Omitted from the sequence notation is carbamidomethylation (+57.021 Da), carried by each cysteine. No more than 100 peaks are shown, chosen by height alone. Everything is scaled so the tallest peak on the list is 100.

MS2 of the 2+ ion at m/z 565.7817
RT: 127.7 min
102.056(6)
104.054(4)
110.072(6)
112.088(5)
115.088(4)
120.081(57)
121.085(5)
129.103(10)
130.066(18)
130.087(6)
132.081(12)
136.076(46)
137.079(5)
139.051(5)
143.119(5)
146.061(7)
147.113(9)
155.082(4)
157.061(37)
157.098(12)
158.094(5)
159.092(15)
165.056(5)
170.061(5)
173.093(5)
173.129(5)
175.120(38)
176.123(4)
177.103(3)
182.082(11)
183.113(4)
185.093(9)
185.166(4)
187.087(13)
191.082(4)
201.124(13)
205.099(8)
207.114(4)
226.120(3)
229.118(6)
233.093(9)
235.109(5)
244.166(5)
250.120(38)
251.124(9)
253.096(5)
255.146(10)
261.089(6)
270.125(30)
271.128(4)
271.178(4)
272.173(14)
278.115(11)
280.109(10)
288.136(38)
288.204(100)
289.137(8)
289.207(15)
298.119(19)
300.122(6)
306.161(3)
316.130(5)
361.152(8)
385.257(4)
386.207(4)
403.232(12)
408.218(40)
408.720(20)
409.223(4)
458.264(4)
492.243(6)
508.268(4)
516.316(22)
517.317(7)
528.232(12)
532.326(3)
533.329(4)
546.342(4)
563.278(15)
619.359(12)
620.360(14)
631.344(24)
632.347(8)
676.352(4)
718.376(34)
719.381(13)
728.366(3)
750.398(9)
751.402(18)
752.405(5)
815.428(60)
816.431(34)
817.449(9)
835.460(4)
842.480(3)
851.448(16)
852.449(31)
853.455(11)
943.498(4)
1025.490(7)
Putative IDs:
  EWPSN(deam)LDLR (99%)
Modifications: deamidation on N5; Theoretical neutral mass: 1129.5404 Da; Mass error: +7.5 ppm; Matched intensity: 44%; Bonds covered: 7 of 8; Protein: Carbamoyl-phosphate synthase [ammonia], mitochondrial (CPS1, P31327); Protein's organism: Homo sapiens; Residues whose order the peaks leave open: E1-W2
Peak labels:
102.06,a1
112.09,R-NH3 immonium
158.09,y1-NH3
159.09,W immonium
175.12,y1
176.12,y1 13C
271.18,y2-NH3
288.14,a2
288.20,y2
289.14,a2 13C
289.21,y2 13C
298.12,b2-H2O
300.12,PSN(deam) internal
316.13,b2
386.21,y3-NH3
403.23,y3
408.22,y7 2+
408.72,y7 2+ 13C
409.22,y7 2+ 13C2
516.32,y4
517.32,y4 13C
528.23,PSN(deam)LD internal
631.34,y5
632.35,y5 13C
718.38,y6
719.38,y6 13C
815.43,y7
816.43,y7 13C

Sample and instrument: The sample was taken from Homo sapiens. Conditions of this sample: method: Q Exactive, LC-MS/MS. The protease used was trypsin. The spectra were recorded with HCD fragmentation.